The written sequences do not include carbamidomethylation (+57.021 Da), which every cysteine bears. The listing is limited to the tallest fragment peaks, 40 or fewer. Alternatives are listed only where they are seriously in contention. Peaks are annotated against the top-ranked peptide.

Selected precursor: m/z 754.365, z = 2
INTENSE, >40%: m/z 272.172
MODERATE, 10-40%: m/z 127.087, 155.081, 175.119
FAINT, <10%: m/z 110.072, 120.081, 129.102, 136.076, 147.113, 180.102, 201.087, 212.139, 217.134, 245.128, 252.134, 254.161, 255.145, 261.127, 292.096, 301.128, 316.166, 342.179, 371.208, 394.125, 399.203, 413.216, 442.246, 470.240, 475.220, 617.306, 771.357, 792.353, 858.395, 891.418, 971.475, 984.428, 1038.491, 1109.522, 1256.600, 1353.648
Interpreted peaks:
175.12  y1
272.17  y2
792.35  y6
891.42  y7
1038.49  y8
1109.52  y9
1256.60  y10
1353.65  y11
155.08  b2
252.13  b3
399.20  b4
470.24  b5
617.31  b6
254.16  y2-H2O
255.15  y2-NH3
127.09  a2
371.21  a4
442.25  a5
217.13  internal PF-CO
245.13  internal PF
316.17  internal PFA
342.18  internal PPF
413.22  internal PPFA
120.08  imm. F
Likeliest peptide: GPPFAFVEFEDPR (almost certain)
Matched intensity: 83% | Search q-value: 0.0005 | Residues whose order the peaks leave open: G1-P2, E8-D11

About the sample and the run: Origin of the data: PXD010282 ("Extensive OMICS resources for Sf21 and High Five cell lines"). Species in the dataset: Spodoptera frugiperda and Trichoplusia ni. Experimental condition: strain: Sf21; material: cells; extract: tryptic peptides, high pH reversed-phase prefractionated; method: MaxQuant Andromeda peak list, HCD FTMS. Proteins were proteolysed with trypsin. Charge deconvolution was applied to those fragments whose charge was readable.